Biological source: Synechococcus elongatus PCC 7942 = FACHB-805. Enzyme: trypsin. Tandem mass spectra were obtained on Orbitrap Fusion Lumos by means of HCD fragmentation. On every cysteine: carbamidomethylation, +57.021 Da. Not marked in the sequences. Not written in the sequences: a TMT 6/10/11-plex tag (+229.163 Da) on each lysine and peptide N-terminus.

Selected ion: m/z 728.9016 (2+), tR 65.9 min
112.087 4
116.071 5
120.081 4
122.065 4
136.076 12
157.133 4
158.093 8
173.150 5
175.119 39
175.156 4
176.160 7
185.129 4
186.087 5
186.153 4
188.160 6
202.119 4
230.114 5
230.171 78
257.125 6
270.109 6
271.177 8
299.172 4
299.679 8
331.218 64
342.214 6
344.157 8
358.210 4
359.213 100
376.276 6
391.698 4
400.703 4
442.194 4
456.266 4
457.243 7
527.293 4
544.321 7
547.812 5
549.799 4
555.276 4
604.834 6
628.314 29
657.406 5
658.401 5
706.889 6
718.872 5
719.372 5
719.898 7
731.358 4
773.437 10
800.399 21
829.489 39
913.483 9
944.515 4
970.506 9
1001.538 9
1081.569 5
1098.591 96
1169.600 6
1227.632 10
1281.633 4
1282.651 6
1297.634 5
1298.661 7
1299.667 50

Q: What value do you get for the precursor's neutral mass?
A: 1455.789 Da, where the mass equals 2 times (m/z − 1.00728).

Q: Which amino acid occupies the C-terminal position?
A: Arginine, R.

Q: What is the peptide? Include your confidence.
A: EPGDTALGQALR
Conf.: almost certain

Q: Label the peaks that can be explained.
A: [(112.087, "imm(R-17)"), (157.133, "internal AL-28"), (158.093, "y_1-17"), (175.119, "y_1"), (185.129, "internal AL"), (186.087, "internal GQ"), (230.171, "cleaved tag"), (257.125, "internal GQA"), (270.109, "internal PGD"), (271.177, "y_2-17"), (299.172, "internal LGQ"), (331.218, "a_1"), (342.214, "y_3-17"), (359.213, "b_1"), (442.194, "internal PGDTA"), (456.266, "b_2"), (527.293, "y_5-17"), (544.321, "y_5"), (549.799, "y_11(2+)"), (555.276, "internal PGDTAL"), (628.314, "b_4"), (657.406, "y_6"), (719.898, "parent-18(2+)"), (800.399, "b_6"), (829.489, "y_8"), (913.483, "b_7"), (944.515, "y_9"), (970.506, "b_8"), (1001.538, "y_10"), (1169.600, "b_10")]